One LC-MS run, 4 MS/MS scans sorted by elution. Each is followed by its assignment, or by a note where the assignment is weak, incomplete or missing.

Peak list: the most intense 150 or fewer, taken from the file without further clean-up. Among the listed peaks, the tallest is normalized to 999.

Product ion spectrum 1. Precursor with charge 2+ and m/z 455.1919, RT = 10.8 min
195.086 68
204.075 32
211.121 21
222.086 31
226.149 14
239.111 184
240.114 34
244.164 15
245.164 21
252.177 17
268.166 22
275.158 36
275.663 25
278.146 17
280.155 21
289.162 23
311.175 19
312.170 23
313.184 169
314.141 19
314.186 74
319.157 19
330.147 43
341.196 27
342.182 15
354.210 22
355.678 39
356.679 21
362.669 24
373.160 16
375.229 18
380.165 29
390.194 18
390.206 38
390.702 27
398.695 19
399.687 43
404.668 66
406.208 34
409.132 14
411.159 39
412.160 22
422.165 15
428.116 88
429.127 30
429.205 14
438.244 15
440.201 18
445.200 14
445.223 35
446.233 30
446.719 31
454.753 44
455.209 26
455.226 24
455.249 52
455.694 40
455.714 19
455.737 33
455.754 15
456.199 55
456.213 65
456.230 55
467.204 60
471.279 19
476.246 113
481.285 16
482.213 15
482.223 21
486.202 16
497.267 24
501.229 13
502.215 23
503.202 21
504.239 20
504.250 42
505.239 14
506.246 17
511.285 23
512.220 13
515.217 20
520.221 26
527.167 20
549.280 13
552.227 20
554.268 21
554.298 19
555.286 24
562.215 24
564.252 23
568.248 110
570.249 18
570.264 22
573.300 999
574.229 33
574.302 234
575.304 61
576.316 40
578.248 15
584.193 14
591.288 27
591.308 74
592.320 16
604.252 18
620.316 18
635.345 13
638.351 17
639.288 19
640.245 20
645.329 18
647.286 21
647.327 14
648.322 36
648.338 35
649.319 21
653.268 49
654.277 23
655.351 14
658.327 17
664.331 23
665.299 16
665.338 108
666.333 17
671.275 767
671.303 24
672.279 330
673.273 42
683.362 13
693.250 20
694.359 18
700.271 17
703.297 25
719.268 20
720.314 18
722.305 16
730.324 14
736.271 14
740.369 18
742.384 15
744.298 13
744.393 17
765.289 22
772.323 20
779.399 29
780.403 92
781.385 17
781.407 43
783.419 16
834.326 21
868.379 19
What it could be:
1. THPYS(ph)PK 0.99
Modifications: phosphorylation on S5; Formula: C38H57N10O14P; Monoisotopic mass: 908.3793 Da; Mass error: -11.1 ppm; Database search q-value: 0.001
Explained peaks: 239.111 b2, 240.114 b2 13C, 244.164 y2, 313.184 y3-98, 314.186 y3-98 13C, 355.678 y6-98^2, 404.668 y6^2, 406.208 precursor-98^2, 411.159 y3, 412.160 y3 13C, 428.116 PYS(ph) internal, 476.246 y4-98, 568.248 b5-98, 573.300 y5-98, 574.302 y5-98 13C, 575.304 y5-98 13C2, 653.268 y5-18, 654.277 y5-18 13C, 665.299 b6-98, 671.275 y5, 672.279 y5 13C

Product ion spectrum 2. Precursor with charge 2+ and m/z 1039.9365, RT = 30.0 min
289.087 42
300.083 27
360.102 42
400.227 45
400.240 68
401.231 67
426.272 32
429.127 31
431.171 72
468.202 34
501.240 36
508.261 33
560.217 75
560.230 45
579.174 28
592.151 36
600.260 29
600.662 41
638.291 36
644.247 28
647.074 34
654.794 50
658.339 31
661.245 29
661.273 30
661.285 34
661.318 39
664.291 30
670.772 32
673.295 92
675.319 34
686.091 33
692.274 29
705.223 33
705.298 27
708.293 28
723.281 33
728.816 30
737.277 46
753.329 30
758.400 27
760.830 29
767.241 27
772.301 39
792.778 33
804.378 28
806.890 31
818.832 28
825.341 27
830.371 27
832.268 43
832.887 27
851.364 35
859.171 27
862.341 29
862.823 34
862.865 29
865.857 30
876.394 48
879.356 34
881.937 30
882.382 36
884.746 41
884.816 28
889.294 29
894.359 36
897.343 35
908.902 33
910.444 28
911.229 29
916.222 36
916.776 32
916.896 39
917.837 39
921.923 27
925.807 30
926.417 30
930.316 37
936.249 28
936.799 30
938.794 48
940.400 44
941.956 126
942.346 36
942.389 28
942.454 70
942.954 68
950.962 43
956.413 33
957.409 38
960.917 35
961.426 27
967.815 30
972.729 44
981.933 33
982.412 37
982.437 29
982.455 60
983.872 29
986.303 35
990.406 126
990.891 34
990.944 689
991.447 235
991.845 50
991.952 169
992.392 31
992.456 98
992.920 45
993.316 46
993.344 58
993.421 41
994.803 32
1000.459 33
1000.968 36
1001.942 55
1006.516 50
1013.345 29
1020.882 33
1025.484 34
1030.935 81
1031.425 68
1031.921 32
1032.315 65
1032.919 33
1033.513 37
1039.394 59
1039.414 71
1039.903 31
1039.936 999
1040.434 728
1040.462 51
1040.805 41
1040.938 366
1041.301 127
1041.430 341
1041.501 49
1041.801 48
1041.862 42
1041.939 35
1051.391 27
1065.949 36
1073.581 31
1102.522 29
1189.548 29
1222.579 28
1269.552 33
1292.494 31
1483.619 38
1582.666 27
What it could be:
1. SIDDEITEAKS(ph)GTAT(ph)PQR 0.50
2. SIDDEITEAKS(ph)GT(ph)ATPQR 0.15
3. SIDDEITEAKSGT(ph)AT(ph)PQR 0.10
4. SIDDEIT(ph)EAKSGTAT(ph)PQR 0.05
5. other 0.20
Localization is not certain.
Protein's organism: Homo sapiens
Explained peaks (first sequence): 360.102 DDE internal, 400.227 y3, 431.171 b4, 560.217 b5, 644.247 y11-18^2, 654.794 y12-98^2, 673.295 b6, 705.298 b13-18^2, 753.329 y6, 879.356 y8-98, 882.382 y15^2, 956.413 b9-18, 957.409 b9-18 13C, 990.944 precursor-98^2, 991.447 precursor-98^2 13C, 991.952 precursor-98^2 13C2, 992.456 precursor-98^2 13C3, 1030.935 precursor-18^2, 1039.936 precursor^2, 1040.434 precursor^2 13C, 1040.938 precursor^2 13C2, 1102.522 b10

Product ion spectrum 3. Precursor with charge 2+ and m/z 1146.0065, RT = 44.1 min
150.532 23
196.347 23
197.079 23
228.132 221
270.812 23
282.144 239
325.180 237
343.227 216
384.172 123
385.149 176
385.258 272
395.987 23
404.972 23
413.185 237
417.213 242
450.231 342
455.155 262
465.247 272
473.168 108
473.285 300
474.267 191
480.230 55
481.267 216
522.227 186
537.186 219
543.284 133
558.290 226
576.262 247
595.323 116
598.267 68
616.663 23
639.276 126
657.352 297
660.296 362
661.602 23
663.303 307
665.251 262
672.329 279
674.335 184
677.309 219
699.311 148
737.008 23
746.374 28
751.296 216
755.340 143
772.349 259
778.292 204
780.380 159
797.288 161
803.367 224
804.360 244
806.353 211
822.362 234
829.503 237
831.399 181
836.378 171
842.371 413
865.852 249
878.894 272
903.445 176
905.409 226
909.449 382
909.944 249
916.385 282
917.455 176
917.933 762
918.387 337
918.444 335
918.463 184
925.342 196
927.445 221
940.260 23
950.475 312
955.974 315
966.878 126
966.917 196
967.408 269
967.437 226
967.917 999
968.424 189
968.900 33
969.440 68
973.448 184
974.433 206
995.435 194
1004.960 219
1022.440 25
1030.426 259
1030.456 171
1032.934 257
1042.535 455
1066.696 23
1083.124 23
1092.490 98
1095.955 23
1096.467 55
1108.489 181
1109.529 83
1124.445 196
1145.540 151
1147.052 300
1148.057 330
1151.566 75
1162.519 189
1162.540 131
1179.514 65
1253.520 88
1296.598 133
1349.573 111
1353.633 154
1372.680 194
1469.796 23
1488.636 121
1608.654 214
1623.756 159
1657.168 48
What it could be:
1. VQMPPSYLDTESTSGTSS(ph)PVK 0.75
2. VQMPPSYLDTESTSGTS(ph)SPVK 0.15
Localization is not certain.
Protein's organism: Homo sapiens
Explained peaks (first sequence): 228.132 b2, 343.227 y3, 657.352 y7-98, 755.340 y7, 803.367 b7, 842.371 y8, 917.933 y18-98^2, 918.387 y17^2, 966.917 y18^2, 1030.456 y10, 1096.467 y20^2, 1162.540 y12-98, 1488.636 y14

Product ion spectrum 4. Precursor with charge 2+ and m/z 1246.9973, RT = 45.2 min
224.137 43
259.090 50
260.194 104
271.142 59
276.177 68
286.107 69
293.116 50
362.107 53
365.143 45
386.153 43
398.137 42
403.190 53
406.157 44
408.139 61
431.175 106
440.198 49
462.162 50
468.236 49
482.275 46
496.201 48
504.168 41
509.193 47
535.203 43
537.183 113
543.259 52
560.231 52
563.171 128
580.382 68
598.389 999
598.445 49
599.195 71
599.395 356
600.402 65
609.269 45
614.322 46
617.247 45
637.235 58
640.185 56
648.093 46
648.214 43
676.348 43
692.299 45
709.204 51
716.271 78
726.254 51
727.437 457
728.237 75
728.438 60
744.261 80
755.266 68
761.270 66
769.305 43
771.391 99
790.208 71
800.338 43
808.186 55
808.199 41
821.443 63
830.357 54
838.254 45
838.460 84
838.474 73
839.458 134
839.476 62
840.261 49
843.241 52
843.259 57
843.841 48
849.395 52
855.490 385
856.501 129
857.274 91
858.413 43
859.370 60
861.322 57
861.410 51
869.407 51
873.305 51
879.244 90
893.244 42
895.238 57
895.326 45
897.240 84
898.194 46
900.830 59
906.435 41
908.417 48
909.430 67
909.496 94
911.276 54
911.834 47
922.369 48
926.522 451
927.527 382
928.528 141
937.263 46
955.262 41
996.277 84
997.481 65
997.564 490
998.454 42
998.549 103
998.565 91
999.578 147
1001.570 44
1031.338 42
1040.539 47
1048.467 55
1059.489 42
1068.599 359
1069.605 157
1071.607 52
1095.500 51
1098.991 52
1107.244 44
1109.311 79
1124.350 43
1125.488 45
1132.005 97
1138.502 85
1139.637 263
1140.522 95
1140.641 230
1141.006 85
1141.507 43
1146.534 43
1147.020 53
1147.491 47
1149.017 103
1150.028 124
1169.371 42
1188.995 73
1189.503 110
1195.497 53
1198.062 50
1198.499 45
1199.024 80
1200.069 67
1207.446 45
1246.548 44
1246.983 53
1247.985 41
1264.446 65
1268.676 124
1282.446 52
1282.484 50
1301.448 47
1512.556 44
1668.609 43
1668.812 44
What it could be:
1. SDVEES(ph)DS(ph)SEEAAAAQEPLQLK 0.35
2. SDVEES(ph)DSS(ph)EEAAAAQEPLQLK 0.20
3. S(ph)DVEESDS(ph)SEEAAAAQEPLQLK 0.20
4. S(ph)DVEESDSS(ph)EEAAAAQEPLQLK 0.10
Localization is not certain.
Protein's organism: Homo sapiens
Explained peaks (first sequence): 259.090 EE internal, 260.194 y2, 431.175 b4, 598.389 y5, 599.395 y5 13C, 600.402 y5 13C2, 709.204 b6-18, 727.437 y6, 728.438 y6 13C, 744.261 b7-98, 838.460 y7-17, 855.490 y7, 856.501 y7 13C, 909.496 y8-17, 926.522 y8, 927.527 y8 13C, 928.528 y8 13C2, 997.564 y9, 998.565 y9 13C, 1068.599 y10, 1069.605 y10 13C, 1139.637 y11, 1140.641 y11 13C, 1268.676 y12, 1668.812 y16-98

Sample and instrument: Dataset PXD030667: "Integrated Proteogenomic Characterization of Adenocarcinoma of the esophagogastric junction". The sample was prepared from Homo sapiens. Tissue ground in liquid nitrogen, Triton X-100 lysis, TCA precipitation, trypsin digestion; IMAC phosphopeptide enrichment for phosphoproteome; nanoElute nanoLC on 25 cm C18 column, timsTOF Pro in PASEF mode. Protein cleavage by trypsin.